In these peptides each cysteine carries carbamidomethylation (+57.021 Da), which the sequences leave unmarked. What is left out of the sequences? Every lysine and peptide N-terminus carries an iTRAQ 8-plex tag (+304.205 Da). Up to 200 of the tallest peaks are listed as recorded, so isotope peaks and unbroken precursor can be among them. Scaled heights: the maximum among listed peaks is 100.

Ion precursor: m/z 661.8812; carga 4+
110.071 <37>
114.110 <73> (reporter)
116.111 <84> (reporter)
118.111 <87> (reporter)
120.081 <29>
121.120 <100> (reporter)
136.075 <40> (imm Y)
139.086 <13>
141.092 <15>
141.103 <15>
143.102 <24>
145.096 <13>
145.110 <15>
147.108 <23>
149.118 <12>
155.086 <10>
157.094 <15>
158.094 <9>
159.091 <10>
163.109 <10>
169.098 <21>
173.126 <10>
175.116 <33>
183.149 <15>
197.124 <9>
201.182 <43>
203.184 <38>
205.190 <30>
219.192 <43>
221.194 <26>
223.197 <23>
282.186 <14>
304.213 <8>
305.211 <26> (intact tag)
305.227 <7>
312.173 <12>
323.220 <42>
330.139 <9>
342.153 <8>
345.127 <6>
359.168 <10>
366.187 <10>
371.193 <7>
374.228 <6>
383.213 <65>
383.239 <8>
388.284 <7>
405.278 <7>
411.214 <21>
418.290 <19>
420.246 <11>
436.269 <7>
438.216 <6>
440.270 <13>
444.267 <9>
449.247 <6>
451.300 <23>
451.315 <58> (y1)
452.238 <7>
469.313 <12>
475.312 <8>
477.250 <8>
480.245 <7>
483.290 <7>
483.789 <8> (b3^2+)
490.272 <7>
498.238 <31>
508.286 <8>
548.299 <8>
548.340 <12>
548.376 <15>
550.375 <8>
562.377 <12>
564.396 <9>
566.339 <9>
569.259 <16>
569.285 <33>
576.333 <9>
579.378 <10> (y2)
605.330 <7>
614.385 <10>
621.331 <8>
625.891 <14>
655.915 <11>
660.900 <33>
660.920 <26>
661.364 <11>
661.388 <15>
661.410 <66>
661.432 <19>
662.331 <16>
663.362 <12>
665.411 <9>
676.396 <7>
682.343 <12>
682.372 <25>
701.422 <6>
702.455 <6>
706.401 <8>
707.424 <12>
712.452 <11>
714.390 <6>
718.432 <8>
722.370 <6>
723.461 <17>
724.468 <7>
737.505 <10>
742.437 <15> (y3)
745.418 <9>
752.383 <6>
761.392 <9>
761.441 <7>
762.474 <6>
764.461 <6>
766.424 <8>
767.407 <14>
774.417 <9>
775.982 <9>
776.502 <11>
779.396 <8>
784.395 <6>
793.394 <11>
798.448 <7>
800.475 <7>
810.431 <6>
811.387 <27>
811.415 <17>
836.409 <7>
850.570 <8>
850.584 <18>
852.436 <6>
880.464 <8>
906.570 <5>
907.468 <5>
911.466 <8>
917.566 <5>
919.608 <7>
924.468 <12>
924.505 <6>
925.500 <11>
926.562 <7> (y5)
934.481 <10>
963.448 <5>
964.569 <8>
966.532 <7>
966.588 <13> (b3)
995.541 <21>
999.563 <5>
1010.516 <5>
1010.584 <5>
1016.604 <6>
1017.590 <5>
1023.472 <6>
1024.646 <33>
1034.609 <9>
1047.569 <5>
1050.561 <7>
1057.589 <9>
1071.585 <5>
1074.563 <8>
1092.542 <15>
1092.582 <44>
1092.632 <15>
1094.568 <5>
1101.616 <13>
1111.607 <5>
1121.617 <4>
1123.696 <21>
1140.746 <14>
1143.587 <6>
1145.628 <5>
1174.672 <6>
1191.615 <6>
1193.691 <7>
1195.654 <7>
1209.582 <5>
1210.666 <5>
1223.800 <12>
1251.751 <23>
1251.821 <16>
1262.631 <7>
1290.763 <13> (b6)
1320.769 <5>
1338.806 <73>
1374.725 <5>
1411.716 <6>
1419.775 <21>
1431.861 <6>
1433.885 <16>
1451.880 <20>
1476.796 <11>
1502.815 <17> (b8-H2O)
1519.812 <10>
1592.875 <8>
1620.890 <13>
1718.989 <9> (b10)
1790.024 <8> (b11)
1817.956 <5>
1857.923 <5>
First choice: NKDPLNETVVALYQK
Match confidence: very likely, 90%
Elemental formula: C98[13C]21H198N29[15N]3O34
Intensity explained: 19%
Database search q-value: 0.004
Precursor neutral mass: 2643.496 Da
Order taken from the database: N1-D3, P4-N6, E7-V10

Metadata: The specimen is from Felis catus. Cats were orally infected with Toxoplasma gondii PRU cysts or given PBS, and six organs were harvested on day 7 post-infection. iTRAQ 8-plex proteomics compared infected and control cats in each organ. The protein sample was treated with trypsin for digestion. Note that the instrument was TripleTOF 5600.